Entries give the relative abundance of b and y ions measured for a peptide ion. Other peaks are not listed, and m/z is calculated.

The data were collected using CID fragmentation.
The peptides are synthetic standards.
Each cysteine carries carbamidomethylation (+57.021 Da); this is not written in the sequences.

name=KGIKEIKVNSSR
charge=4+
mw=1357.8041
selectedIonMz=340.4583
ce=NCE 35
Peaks
(143.106,1) b4+++
(175.119,4) y1
(262.151,6) y2
(268.496,1) y7+++
(278.676,1) b5++
(281.651,6) y5++
(299.208,28) b3
(311.510,3) y8+++
(335.218,2) b6++
(345.698,5) y6++
(349.183,11) y3
(354.208,6) y9+++
(391.903,4) y10+++
(395.571,2) b11+++
(399.266,3) b7++
(402.240,20) y7++
(410.910,100) y11+++
(427.303,5) b4
(448.800,2) b8++
(463.226,4) y4
(466.762,14) y8++
(530.809,2) y9++
(562.294,4) y5

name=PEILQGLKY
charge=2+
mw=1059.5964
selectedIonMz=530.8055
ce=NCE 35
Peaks
(182.081,25) y1
(227.103,80) b2
(310.176,42) y2
(340.187,62) b3
(417.758,5) y7++
(423.260,8) y3
(440.269,14) b8++
(453.271,28) b4
(480.282,54) y4
(482.279,2) y8++
(581.329,32) b5
(608.340,29) y5
(638.351,14) b6
(721.424,66) y6
(751.435,86) b7
(834.508,100) y7
(879.530,40) b8
(963.551,22) y8

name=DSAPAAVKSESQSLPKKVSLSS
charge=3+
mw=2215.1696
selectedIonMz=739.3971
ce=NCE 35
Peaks
(371.156,4) b4
(414.217,2) b9++
(423.258,10) y8++
(479.800,2) y9++
(513.230,4) b6
(523.316,2) y10++
(612.299,6) b7
(620.361,8) y6
(629.799,6) b13++
(630.862,12) y12++
(686.341,16) b14++
(695.383,12) y13++
(802.946,30) y15++
(827.426,8) b9
(845.509,42) y8
(852.481,24) y16++
(862.963,4) b17++
(887.999,26) y17++
(912.497,8) b18++
(923.518,18) y18++
(956.468,10) b10
(958.593,4) y9
(972.044,100) y19++
(1007.563,10) y20++
(1012.555,10) b20++
(1045.625,4) y10
(1260.716,2) y12

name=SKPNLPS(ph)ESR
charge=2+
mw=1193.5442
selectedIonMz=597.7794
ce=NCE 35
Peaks
(175.119,2) y1
(216.134,37) b2
(262.151,25) y2
(313.187,1) b3
(391.194,7) y3
(402.686,1) b7++
(427.230,2) b4
(441.689,100) y7++
(467.208,1) b8++
(490.216,67) y8++
(510.724,2) b9++
(540.314,66) b5
(554.263,7) y9++
(558.192,26) y4
(637.367,2) b6
(655.245,30) y5
(768.329,5) y6
(804.365,2) b7
(882.372,35) y7
(933.408,10) b8
(979.424,98) y8

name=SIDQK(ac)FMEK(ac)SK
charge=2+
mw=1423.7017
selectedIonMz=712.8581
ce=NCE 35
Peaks
(234.145,8) y2
(316.150,3) b3
(404.250,26) y3
(444.209,4) b4
(491.257,2) y7++
(533.293,39) y4
(555.287,22) y8++
(596.289,14) b9++
(612.800,100) y9++
(614.314,28) b5
(664.333,43) y5
(669.342,3) y10++
(761.383,11) b6
(811.402,79) y6
(892.423,11) b7
(981.507,39) y7
(1021.466,12) b8
(1109.566,7) y8
(1191.571,16) b9
(1224.593,31) y9
(1278.604,13) b10